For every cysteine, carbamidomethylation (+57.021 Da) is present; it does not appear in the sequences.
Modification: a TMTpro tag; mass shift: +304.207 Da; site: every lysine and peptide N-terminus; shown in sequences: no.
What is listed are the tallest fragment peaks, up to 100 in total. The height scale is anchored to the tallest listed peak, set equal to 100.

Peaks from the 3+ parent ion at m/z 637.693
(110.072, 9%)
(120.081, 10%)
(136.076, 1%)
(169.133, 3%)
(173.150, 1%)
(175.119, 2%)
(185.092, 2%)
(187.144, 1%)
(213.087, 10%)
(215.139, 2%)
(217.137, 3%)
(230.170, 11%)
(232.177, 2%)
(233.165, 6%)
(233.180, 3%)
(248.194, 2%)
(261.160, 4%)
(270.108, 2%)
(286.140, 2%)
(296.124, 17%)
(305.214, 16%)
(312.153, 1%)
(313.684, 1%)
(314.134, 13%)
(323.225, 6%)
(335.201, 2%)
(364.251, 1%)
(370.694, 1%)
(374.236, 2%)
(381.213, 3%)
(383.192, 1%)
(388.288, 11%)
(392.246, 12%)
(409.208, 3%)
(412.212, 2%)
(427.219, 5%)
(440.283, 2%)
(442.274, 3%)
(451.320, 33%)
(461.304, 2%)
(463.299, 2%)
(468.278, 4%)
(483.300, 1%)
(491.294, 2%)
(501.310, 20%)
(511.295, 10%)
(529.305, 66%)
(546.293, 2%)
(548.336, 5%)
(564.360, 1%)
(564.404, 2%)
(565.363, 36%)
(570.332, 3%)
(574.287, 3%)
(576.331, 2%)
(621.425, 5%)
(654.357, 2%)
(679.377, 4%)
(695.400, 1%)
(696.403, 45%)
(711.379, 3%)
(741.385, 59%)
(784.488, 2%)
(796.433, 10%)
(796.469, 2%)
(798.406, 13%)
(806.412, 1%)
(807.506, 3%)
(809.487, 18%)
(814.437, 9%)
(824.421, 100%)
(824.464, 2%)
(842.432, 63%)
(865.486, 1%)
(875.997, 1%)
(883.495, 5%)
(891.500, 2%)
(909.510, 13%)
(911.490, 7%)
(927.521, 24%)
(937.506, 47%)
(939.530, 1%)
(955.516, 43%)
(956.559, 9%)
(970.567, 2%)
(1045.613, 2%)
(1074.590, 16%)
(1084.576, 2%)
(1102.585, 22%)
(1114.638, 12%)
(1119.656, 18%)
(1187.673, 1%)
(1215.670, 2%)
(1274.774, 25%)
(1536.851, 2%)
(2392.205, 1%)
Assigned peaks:
| m/z | ion |
|---|---|
| 451.320 | y1 |
| 565.363 | y2 |
| 696.403 | y3 |
| 809.487 | y4 |
| 956.559 | y5 |
| 392.246 | b1 |
| 529.305 | b2 |
| 313.684 | b3²⁺ |
| 741.385 | b4 |
| 842.432 | b5 |
| 955.516 | b6 |
| 1102.585 | b7 |
| 1215.670 | b8 |
| 548.336 | y2-NH3 |
| 679.377 | y3-NH3 |
| 939.530 | y5-NH3 |
| 511.295 | b2-H2O |
| 824.421 | b5-H2O |
| 937.506 | b6-H2O |
| 1084.576 | b7-H2O |
| 364.251 | a1 |
| 501.310 | a2 |
| 814.437 | a5 |
| 927.521 | a6 |
| 1074.590 | a7 |
| 1187.673 | a8 |
| 185.092 | int PD-CO |
| 187.144 | int TL-CO |
| 213.087 | int PD |
| 215.139 | int TL |
| 233.165 | int LF-CO |
| 261.160 | int LF |
| 296.124 | int PDT-H2O |
| 314.134 | int PDT |
| 427.219 | int PDTL |
| 574.287 | int PDTLF |
| 110.072 | Imm-H |
| 120.081 | Imm-F |
| 305.214 | cleaved tag |
Potential peptides:
1. SHPDTLFIMNK (0.99)
Modifications: only the fixed ones; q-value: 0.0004; Stretches of unproven order: none

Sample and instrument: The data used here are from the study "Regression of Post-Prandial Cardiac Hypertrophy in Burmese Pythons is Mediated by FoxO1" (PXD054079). Material from Python bivittatus was analysed. Recorded for this sample: material: heart ventricle tissue; mixed: pooled feeding timepoints (TMT multiplex). Enzyme: trypsin. What were the spectra measured on? Q Exactive HF-X. The software merged each recognised isotope cluster into one peak at charge 1.